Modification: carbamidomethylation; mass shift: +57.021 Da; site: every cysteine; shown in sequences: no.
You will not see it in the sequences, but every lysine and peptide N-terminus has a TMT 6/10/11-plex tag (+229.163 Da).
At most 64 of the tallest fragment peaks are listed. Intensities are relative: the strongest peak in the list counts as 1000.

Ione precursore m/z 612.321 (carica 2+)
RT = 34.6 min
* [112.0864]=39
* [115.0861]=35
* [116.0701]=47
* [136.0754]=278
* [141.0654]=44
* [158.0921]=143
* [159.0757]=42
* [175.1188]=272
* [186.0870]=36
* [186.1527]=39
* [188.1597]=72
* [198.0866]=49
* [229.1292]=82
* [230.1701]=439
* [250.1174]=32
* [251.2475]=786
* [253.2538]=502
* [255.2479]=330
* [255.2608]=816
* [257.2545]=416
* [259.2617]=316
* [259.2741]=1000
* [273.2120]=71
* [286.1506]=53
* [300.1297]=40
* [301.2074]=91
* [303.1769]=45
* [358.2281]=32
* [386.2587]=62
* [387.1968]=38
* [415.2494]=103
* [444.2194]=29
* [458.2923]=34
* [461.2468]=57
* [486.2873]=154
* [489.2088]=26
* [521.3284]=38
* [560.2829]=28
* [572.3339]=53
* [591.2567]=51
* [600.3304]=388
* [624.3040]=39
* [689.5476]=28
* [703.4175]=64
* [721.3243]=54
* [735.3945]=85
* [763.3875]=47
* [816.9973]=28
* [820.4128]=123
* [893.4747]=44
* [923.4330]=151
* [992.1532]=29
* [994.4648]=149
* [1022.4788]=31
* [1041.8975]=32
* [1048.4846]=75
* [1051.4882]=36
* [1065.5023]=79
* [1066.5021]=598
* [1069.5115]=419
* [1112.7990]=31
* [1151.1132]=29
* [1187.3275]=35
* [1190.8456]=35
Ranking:
1. AGGANYGTGAR	99%
Calculated mass: 1222.6257 Da; Bonds covered: 9 of 10; Precursor neutral mass: 1222.627 Da
What each peak is: 175.1188 y1, 303.1769 y3, 461.2468 y5, 624.3040 y6, 923.4330 y10, 301.2074 b1, 358.2281 b2, 415.2494 b3, 486.2873 b4, 600.3304 b5, 763.3875 b6, 820.4128 b7, 158.0921 y1-NH3, 229.1292 y2-NH3, 286.1506 y3-NH3, 387.1968 y4-NH3, 444.2194 y5-NH3, 721.3243 y7-NH3, 273.2120 a1, 458.2923 a4, 572.3339 a5, 735.3945 a6, 186.0870 int GGA, 300.1297 int GGAN, 112.0864 R-NH3 immonium, 136.0754 Y immonium, 230.1701 tag ion

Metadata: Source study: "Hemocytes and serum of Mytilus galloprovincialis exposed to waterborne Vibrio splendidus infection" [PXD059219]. Biological source: Mytilus galloprovincialis. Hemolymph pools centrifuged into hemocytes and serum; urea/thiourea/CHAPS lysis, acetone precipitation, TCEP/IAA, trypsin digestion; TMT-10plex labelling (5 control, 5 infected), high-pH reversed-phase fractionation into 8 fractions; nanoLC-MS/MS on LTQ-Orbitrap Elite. The protease here was trypsin. Spectra were acquired on LTQ Orbitrap Elite.